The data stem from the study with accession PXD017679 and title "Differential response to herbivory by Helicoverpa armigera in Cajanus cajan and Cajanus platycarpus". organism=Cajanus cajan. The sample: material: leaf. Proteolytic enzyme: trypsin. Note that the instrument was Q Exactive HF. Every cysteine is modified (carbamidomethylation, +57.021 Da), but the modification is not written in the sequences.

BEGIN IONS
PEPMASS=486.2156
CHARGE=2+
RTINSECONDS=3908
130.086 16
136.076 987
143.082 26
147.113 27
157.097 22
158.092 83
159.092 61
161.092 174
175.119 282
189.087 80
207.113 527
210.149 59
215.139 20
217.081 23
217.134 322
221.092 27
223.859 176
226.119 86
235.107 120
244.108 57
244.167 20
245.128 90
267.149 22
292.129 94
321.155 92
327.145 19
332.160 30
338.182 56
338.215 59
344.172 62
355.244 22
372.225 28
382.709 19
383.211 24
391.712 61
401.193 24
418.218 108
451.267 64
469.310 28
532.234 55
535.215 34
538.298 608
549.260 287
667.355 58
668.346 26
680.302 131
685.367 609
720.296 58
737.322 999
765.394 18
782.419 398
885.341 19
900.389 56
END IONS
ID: AYGMMGWR
Confidence: 99%
Other possibilities: nothing close
PTMs: none; Theoretical neutral mass: 970.4153 Da; Matched intensity: 54%; Bonds covered: 6 of 7; Protein: Aspartate aminotransferase (KK1_013742, A0A151SU34); Residues: 234-241; Stretches of unproven order: G6-W7
Labelled peaks: imm(Y) (136.076), y(1)-17 (158.092), imm(W) (159.092), y(1) (175.119), a(2) (207.113), YG internal (221.092), b(2) (235.107), GW internal (244.108), b(3) (292.129), y(2)-17 (344.172), y(3)-17 (401.193), y(3) (418.218), y(4)-17 (532.234), y(4) (549.260), y(5) (680.302), y(6)-17 (720.296), y(6) (737.322), y(7) (900.389)